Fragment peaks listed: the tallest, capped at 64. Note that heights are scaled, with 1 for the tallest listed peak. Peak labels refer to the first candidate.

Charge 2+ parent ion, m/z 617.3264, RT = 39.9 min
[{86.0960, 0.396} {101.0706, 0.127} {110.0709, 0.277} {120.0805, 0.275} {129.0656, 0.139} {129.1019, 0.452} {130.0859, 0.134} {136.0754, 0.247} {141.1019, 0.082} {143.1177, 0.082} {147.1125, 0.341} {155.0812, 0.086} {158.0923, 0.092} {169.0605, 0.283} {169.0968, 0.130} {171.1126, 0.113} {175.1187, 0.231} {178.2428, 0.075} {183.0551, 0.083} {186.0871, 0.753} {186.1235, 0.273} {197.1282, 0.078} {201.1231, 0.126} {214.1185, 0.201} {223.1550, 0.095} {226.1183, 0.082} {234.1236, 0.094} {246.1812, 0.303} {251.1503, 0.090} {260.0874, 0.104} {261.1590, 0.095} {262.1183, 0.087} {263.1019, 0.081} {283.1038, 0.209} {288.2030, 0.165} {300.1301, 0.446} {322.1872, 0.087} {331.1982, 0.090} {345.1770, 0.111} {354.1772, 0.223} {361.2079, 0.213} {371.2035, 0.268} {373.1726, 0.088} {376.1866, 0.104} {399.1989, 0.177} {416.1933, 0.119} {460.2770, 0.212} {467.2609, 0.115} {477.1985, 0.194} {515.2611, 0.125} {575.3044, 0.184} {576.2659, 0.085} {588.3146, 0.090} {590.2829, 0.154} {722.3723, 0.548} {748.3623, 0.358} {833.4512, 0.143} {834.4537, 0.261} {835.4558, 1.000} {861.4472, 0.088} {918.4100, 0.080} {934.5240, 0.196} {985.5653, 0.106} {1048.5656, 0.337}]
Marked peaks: 835.4558: y7 | 186.0871: b2 | 722.3723: y6 | 129.1019: y1-H2O | 300.1301: b3 | 86.0960: imm. L/I | 147.1125: y1 | 1048.5656: y9 | 246.1812: y2 | 169.0605: b2-NH3 | 120.0805: imm. F | 186.1235: int NV-CO | 371.2035: a4 | 361.2079: y3 | 460.2770: y4 | 283.1038: b3-NH3 | 214.1185: int NV | 934.5240: y8 | 477.1985: int FDVD | 575.3044: y5 | 399.1989: b4 | 130.0859: y1-NH3 | 101.0706: imm. Q | 376.1866: int IFD | 261.1590: int IF | 158.0923: a2 | 263.1019: int FD
Ranked matches: {"GQNVIFDVDVK": "99%"}
Mods: none | Chemical formula: C55H88N14O18 | Calculated mass: 1232.6401 Da | Precursor mass error: -1.5 ppm | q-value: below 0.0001 | From protein: Guanylate kinase (gmk, A0A2M8TNA7) | Precursor neutral mass: 1232.638 Da

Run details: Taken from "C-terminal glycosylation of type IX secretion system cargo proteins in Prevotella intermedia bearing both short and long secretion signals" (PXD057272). In terms of species, the sample is from Prevotella intermedia ATCC 25611 = DSM 20706. Digestion was done with trypsin. Spectrometer: Orbitrap Fusion Lumos.